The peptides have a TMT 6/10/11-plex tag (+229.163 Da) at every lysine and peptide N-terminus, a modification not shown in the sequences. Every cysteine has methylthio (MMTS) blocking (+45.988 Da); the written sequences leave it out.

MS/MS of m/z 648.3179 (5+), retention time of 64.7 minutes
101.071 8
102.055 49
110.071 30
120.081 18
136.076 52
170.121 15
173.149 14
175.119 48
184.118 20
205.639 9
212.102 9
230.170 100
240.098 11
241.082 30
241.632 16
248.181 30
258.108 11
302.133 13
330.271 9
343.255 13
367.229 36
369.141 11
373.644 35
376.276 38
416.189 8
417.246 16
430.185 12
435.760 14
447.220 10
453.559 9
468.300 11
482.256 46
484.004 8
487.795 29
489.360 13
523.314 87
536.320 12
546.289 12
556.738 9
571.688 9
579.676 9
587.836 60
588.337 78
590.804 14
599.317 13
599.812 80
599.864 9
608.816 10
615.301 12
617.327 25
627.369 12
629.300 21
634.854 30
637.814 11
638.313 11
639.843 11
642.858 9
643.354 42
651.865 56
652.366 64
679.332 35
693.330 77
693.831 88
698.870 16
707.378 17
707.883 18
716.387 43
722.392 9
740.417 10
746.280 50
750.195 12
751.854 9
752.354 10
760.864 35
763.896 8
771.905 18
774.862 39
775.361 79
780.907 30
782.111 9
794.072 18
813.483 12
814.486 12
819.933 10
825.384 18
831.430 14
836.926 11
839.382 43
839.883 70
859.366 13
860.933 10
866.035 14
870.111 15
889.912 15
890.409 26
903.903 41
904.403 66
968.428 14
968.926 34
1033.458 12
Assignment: HDCDLLREQYEEEQEAKAELQ[Deamidated]R
Conf.: 98%
Next best: nothing close
PTMs: deamidation on Q21 | Theoretical neutral mass: 3236.5484 Da | Intensity explained: 63% | Bond coverage: 17 of 21 | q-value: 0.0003 | Residues whose order the peaks leave open: C3-D4, L6-E8, L20-Q21
Fragment ions: 230.170 = whole tag; 693.831 = b(9) 2+ 13C; 523.314 = y(7) 2+; 588.337 = y(8) 2+ 13C; 693.330 = b(9) 2+; 839.883 = b(11) 2+ 13C; 904.403 = b(12) 2+ 13C; 652.366 = y(9) 2+ 13C; 587.836 = y(8) 2+; 651.865 = y(9) 2+; 136.076 = imm Y; 746.280 = b(4); 102.055 = imm E; 175.119 = y(1); 482.256 = b(2); 839.382 = b(11) 2+; 716.387 = y(10) 2+; 643.354 = y(9)-NH3 2+; 903.903 = b(12) 2+; 774.862 = b(10) 2+; 367.229 = b(1); 373.644 = b(4) 2+; 110.071 = imm H; 780.907 = y(11) 2+; 487.795 = y(6) 2+; 617.327 = y(5); 629.300 = b(8) 2+; 184.118 = b(1) 2+; 707.883 = y(10)-H2O 2+ 13C; 771.905 = y(11)-H2O 2+; 707.378 = y(10)-H2O 2+; 417.246 = y(3); 241.632 = b(2) 2+; 968.428 = b(13) 2+; 831.430 = y(18) 3+; 599.317 = y(5)-H2O; 859.366 = b(5); 430.185 = b(5) 2+; 546.289 = y(4); 240.098 = internal EQ-H2O; 258.108 = internal EQ; 642.858 = y(9)-H2O 2+; 101.071 = imm Q

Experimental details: The sample derives from Mus musculus. Digestion protease: trypsin. Data acquired on Orbitrap Fusion Lumos.